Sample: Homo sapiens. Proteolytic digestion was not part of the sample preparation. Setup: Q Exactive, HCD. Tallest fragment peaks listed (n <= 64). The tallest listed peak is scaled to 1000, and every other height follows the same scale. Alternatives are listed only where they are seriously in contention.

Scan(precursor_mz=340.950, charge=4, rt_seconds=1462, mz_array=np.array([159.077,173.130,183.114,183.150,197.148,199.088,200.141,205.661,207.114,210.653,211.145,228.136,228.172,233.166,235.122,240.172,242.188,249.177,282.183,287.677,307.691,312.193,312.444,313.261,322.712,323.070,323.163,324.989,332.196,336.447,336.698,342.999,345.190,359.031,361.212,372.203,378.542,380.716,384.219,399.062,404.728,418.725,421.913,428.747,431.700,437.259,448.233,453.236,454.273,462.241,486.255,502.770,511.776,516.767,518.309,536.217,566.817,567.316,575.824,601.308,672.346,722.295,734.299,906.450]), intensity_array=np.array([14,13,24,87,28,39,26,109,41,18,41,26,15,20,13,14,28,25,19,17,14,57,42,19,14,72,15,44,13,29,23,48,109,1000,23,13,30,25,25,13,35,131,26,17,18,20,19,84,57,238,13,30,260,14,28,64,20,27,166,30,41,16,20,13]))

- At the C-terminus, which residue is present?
  Aspartate (D)

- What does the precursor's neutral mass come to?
  The m/z less the proton mass (1.00728), all multiplied by 4, is 1359.771 Da.

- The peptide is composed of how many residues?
  Its length is 12 residues.

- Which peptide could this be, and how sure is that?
  - PIKVSFATRRAD (99%)

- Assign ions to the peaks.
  [(183.15, "a2"), (210.65, "b4-H2O++"), (211.15, "b2"), (336.45, "prec-H2O++++"), (336.70, "prec-H2O++++ isotope"), (345.19, "y6++"), (384.22, "y10+++"), (418.73, "y7++"), (421.91, "y11+++"), (453.24, "y8-H2O++"), (462.24, "y8++"), (502.77, "y9-H2O++"), (511.78, "y9++"), (566.82, "y10-H2O++"), (567.32, "y10-NH3++"), (575.82, "y10++"), (601.31, "y5-NH3"), (672.35, "y6-NH3"), (906.45, "y8-NH3")]